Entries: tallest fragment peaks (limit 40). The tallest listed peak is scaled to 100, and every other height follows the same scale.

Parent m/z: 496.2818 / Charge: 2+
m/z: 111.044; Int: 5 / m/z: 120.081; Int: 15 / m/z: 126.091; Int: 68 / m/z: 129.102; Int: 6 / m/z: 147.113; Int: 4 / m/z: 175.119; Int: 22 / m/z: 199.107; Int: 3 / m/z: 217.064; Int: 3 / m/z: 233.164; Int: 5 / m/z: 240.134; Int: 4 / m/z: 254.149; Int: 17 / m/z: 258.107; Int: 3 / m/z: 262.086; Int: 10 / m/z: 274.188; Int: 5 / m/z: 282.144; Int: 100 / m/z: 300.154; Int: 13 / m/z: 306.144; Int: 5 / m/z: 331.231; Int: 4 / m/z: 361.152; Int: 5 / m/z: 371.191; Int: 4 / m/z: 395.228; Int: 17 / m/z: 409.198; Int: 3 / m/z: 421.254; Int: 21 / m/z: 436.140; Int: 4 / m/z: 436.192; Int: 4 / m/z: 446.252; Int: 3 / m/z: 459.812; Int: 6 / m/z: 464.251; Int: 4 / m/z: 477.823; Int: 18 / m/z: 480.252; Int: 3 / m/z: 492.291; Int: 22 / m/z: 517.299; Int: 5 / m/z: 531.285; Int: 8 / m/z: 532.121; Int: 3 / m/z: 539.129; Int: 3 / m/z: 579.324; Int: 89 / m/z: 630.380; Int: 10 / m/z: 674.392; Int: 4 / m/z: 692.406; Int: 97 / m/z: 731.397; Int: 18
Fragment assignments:
* 175.119 = y1 +R
* 274.188 = y2 +V
* 421.254 = y3 +F
* 492.291 = y4 +A
* 579.324 = y5 +S
* 692.406 = y6 +L
* 300.154 = b2 +(ac)-EK
* 674.392 = y6-H2O
* 282.144 = b2-H2O
* 395.228 = b3-H2O
* 306.144 = SAF internal
* 120.081 = immonium F
Top hit: (ac)-EKLSAFVR
Estimated confidence: near certain, 98%
Modified residues: acetylation on the N-terminus
Theoretical neutral mass: 990.5498 Da
Mass error: -0.8 ppm
Bond coverage: 6 of 7

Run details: The sample derives from Homo sapiens. The protease used was trypsin. Fragmentation was carried out by HCD.